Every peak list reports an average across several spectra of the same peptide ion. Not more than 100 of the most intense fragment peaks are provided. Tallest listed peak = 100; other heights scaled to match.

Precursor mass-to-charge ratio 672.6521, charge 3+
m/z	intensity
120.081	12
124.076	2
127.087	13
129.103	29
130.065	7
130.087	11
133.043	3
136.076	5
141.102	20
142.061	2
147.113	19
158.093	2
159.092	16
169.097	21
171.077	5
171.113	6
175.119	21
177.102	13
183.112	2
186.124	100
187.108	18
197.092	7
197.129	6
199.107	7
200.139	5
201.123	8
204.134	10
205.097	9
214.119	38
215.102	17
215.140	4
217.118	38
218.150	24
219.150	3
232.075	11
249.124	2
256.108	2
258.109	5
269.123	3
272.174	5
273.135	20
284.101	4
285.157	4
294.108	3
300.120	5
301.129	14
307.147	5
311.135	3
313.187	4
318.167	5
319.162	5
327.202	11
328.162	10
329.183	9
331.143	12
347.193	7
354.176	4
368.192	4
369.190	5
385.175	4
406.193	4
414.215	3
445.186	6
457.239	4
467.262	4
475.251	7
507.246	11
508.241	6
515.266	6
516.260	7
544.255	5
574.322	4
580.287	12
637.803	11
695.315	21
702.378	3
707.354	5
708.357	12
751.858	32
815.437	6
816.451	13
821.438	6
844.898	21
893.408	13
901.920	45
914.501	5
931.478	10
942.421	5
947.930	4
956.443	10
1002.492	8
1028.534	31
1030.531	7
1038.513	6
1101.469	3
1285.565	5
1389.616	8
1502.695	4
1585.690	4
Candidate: NVNWLDDEGRDQVQEAK [0.99]
Modifications: none
Theoretical neutral mass: 2014.9344 Da
Share of listed intensity explained: 50%
Fragment matches: {"y1": 147.113, "y2": 218.150, "y3": 347.193, "y4": 475.251, "y5": 574.322, "y6": 702.378, "y9": 1030.531, "y10^2": 580.287, "y11^2": 637.803, "y12": 1389.616, "y12^2": 695.315, "y13^2": 751.858, "y14^2": 844.898, "y15^2": 901.920, "b2": 214.119, "b3": 328.162, "y1-18": 129.103, "y1-17": 130.087, "y2-18": 200.139, "y2-17": 201.123, "y3-18": 329.183, "y4-18": 457.239, "y15-17^2": 893.408, "b2-17": 197.092, "b3-17": 311.135, "a2": 186.124, "int QE": 258.109, "int NW-28": 273.135, "int NW": 301.129, "int NWL": 414.215, "imm W": 159.092, "y2 13C": 219.150}

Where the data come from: Species: Escherichia coli. Fragmentation technique: HCD.